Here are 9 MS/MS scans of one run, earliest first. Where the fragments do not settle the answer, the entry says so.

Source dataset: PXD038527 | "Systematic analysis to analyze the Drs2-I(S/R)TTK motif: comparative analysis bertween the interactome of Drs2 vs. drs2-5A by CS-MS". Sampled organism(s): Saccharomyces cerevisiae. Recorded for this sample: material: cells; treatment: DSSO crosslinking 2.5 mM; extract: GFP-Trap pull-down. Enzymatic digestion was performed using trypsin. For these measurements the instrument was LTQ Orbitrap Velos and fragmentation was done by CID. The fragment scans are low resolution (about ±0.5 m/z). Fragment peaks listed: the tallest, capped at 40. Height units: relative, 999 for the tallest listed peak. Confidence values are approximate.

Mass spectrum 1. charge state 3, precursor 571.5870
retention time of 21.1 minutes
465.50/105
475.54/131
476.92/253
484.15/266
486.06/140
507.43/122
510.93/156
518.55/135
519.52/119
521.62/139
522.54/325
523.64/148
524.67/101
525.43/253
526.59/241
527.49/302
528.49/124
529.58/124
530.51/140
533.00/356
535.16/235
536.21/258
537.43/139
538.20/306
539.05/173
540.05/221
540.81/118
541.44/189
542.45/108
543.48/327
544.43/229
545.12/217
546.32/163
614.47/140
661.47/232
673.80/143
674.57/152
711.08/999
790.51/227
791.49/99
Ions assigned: nothing assigned
Hits: unknown
Precursor neutral mass: 1711.739 Da

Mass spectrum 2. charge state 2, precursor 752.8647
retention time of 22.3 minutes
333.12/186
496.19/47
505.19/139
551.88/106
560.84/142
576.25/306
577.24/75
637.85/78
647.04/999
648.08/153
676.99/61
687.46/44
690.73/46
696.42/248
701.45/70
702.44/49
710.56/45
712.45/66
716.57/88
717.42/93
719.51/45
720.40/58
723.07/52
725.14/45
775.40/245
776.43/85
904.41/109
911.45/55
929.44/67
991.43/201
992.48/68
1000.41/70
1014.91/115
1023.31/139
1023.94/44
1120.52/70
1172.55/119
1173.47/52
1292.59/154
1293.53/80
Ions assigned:
333.12: y3
505.19: y5
576.25: y6
775.40: y8
904.41: y9
991.43: y10
1120.52: y11
560.84: y11^2
1292.59: y13
647.04: y13^2
696.42: y14^2
929.44: b9
1000.41: b10
1172.55: b12
551.88: y11-18^2
637.85: y13-18^2
687.46: y14-18^2
911.45: b9-18
577.24: y6 13C
776.43: y8 13C
992.48: y10 13C
1173.47: b12 13C
1293.53: y13 13C
Hits: {"LVGDESEKAAGDASR": "99%"}
Explained intensity: 75%
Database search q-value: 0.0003
From protein: 1,3-beta-glucan synthase component FKS1 (FKS1, P38631)
Residues: 1540-1554
Precursor neutral mass: 1503.715 Da

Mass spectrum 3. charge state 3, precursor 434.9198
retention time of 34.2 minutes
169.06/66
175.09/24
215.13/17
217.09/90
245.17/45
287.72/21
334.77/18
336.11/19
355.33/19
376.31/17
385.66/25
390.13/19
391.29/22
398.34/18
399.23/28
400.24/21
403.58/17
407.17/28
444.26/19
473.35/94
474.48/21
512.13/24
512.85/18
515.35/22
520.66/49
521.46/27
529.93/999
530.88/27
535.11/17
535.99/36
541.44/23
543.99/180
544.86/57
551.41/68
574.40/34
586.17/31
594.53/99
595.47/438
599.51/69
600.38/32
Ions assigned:
473.35: y4
574.40: y5
529.93: y10^2
595.47: y11^2
245.17: b2
217.09: a2
474.48: y4 13C
Hits: {"IMLNSGITPTKK": "90%"}
Explained intensity: 59%
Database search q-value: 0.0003
From protein: Phospholipid-transporting ATPase DNF1 (DNF1, P32660)
Residues: 531-542
Precursor neutral mass: 1301.738 Da

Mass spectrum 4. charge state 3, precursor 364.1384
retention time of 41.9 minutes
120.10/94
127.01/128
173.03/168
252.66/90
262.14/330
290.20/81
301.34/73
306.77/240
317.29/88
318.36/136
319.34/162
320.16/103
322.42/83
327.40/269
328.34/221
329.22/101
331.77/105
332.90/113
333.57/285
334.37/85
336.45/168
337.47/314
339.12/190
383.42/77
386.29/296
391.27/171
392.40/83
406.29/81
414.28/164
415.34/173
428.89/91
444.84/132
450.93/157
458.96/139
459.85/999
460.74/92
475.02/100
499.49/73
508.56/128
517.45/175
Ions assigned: nothing assigned
Hits: not identified
Precursor neutral mass: 1089.393 Da

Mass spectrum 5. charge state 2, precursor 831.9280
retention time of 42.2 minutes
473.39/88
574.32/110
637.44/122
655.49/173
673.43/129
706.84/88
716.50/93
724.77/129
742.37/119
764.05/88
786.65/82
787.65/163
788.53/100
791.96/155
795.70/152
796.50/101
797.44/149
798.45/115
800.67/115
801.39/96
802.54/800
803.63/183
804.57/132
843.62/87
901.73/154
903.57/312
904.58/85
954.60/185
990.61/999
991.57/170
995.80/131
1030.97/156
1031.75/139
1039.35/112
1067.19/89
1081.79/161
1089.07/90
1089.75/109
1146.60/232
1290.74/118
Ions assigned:
473.39: y4
802.54: y7
903.57: y8
990.61: y9
1089.75: y10
1146.60: y11
1290.74: y13
574.32: b7
673.43: b8
655.49: b8-18
742.37: b9-18
803.63: y7 13C
904.58: y8 13C
991.57: y9 13C
Hits: {"TISAGSGVSTPTMALNR": "99%"}
Explained intensity: 53%
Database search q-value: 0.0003
From protein: Protein ECM30 (ECM30, Q06673)
Residues: 1060-1076
Precursor neutral mass: 1661.841 Da

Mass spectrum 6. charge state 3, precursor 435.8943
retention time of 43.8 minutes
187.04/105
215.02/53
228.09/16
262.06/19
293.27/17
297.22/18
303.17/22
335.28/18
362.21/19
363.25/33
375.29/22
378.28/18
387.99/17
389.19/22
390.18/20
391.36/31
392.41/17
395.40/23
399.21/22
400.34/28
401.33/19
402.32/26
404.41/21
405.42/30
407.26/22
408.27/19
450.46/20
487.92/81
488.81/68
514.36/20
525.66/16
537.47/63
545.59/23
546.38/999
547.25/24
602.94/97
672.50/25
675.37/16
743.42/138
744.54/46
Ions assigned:
675.37: y5
546.38: y9^2
602.94: y10^2
215.02: b2
187.04: a2
Hits: {"TLDTTVHDYLK": "80%"}
Precursor neutral mass: 1304.661 Da

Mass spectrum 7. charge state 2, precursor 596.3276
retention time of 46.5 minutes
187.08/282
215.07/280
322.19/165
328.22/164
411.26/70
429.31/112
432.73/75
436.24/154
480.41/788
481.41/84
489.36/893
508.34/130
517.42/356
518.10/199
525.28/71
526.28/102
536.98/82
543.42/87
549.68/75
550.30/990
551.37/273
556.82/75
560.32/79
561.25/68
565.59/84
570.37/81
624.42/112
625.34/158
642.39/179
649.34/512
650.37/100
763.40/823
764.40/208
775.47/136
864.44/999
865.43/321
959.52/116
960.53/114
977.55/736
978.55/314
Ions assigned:
322.19: y2
436.24: y3
550.30: y4
649.34: y5
763.40: y6
864.44: y7
432.73: y7^2
977.55: y8
489.36: y8^2
215.07: b2
328.22: b3
429.31: b4
543.42: b5
642.39: b6
959.52: y8-18
480.41: y8-18^2
536.98: y9-18^2
411.26: b4-18
525.28: b5-18
526.28: b5-17
624.42: b6-18
625.34: b6-17
187.08: a2
551.37: y4 13C
650.37: y5 13C
764.40: y6 13C
865.43: y7 13C
978.55: y8 13C
Hits: {"TLLTNVNNFR": "99%"}
Explained intensity: 86%
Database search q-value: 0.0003
From protein: Rho-GTPase-activating protein RGD2 (RGD2, P43556)
Residues: 125-134
Precursor neutral mass: 1190.641 Da

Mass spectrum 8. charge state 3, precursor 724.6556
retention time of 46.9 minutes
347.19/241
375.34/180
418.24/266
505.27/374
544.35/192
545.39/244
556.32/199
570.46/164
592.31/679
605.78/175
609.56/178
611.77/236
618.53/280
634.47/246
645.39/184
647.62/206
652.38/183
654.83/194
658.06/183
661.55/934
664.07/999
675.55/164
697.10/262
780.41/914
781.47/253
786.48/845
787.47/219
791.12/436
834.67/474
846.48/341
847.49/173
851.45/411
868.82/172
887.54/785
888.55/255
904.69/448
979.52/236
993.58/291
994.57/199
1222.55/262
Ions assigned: nothing assigned
Hits: no confident match
Precursor neutral mass: 2170.945 Da

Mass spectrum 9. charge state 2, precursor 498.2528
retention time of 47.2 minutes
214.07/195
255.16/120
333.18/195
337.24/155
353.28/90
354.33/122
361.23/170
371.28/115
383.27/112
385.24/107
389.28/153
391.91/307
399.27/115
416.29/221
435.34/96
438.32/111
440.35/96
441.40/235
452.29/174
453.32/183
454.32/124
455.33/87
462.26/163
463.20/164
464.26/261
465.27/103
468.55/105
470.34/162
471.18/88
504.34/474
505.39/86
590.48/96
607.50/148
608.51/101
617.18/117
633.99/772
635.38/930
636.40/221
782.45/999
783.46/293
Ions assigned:
389.28: y3
504.34: y4
635.38: y5
782.45: y6
391.91: y6^2
441.40: y7^2
214.07: b3
361.23: b4
371.28: y3-18
505.39: y4 13C
636.40: y5 13C
783.46: y6 13C
Hits: {"GGVFMDTLR": "99%"}
Explained intensity: 49%
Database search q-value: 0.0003
From protein: DnaJ-like protein 1 (DJP1, P40564)
Residues: 291-299
Precursor neutral mass: 994.491 Da